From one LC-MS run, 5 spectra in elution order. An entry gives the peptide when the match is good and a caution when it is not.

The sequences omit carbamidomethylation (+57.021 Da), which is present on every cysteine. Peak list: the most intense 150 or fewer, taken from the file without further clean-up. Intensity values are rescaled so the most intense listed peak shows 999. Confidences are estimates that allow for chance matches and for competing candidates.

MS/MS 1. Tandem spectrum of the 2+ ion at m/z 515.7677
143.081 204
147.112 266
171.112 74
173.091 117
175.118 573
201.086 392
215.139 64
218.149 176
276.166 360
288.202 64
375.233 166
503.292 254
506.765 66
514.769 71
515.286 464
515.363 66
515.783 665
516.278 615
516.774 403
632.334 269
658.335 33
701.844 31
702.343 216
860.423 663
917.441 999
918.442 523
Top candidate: unidentified

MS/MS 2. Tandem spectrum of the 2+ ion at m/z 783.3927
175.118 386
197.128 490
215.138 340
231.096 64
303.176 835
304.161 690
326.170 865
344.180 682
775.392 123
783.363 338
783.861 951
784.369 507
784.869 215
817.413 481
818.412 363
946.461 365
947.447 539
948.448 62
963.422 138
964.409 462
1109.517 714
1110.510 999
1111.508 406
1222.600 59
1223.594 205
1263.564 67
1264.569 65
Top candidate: not identified

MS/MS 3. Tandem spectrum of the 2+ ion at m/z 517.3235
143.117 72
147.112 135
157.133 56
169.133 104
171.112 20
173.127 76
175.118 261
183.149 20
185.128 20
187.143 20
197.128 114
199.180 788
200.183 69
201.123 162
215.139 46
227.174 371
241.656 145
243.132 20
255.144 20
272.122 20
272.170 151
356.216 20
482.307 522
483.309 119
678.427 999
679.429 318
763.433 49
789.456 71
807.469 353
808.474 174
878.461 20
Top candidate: LIEPVPIPR, probability 85%
Fragment assignments:
ion	m/z
PV-CO internal	169.133
y1	175.118
PV internal	197.128
a2	199.180
a2 M+1	200.183
IE-CO internal	215.139
b2	227.174
y4^2+	241.656
IE internal	243.132
y2-NH3	255.144
y2	272.170
b3	356.216
y4	482.307
y4 M+1	483.309
y6	678.427
y6 M+1	679.429
y7-H2O	789.456
y7	807.469
y7 M+1	808.474

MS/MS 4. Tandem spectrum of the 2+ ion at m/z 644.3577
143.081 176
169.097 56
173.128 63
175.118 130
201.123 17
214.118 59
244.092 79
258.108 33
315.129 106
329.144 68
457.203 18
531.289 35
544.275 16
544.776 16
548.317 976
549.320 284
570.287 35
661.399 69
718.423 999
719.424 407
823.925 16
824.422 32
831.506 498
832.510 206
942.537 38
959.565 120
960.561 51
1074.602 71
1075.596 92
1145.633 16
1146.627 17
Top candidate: RGDQLGILM[+15.9949]IR, probability 90%
Fragment assignments:
ion	m/z
y1	175.118
DQ internal	244.092
y4-NH3	531.289
y4	548.317
y4 M+1	549.320
b5	570.287
y5	661.399
y6	718.423
y6 M+1	719.424
y7	831.506
y7 M+1	832.510
y8-NH3	942.537
y8	959.565
y8 M+1	960.561
y9	1074.602

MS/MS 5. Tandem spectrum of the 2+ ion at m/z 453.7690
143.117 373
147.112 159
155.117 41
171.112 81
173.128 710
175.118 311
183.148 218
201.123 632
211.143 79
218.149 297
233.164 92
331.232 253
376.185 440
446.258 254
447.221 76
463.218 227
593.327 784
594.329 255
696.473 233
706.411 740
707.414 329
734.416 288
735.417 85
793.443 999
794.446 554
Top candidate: no peptide assigned

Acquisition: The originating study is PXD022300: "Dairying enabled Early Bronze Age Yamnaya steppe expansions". Ancient dental calculus from individuals of the western Eurasian steppe, from the Eneolithic to the Late Bronze Age, was analysed by shotgun palaeoproteomics. The aim was to detect dietary milk proteins and their animal source, and to test whether dairying began at the start of the Early Bronze Age. Each run is one individual's calculus extract. Sample details: organism: Homo sapiens; material: dental calculus (ancient). The proteins underwent trypsin digestion. Spectra from Q Exactive HF.